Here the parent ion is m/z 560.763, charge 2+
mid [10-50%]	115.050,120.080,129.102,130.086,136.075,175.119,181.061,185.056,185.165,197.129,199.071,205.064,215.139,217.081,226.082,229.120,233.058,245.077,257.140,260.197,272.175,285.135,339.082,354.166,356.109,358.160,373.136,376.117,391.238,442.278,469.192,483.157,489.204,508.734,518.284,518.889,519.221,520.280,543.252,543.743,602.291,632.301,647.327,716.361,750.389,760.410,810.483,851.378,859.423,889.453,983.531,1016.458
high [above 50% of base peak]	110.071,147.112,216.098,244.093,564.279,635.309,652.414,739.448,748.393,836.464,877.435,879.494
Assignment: NEEIDEMIK
Confidence: almost certain
Modifications: none | Formula: C46H77N11O19S | Calculated monoisotopic mass: 1119.5118 Da | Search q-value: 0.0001 | Precursor neutral mass: 1119.511 Da | Order not shown by the fragments: N1-E2
Annotated peaks: [(129.102, "y1-H2O"), (130.086, "y1-NH3"), (147.112, "y1"), (216.098, "a2"), (226.082, "b2-H2O"), (244.093, "b2"), (260.197, "y2"), (356.109, "b3-NH3"), (358.160, "EID internal"), (373.136, "b3"), (376.117, "DEM internal"), (391.238, "y3"), (469.192, "b4-NH3"), (489.204, "IDEM internal"), (520.280, "y4"), (635.309, "y5"), (748.393, "y6"), (859.423, "y7-H2O"), (877.435, "y7")]

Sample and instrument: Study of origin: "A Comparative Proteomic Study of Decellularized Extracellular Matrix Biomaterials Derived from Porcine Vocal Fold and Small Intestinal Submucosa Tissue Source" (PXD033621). The sample was obtained from Sus scrofa. Sample details: material: vocal fold; treatment: native (not decellularized). Proteins were proteolysed with trypsin. Acquisition was done on Orbitrap Fusion.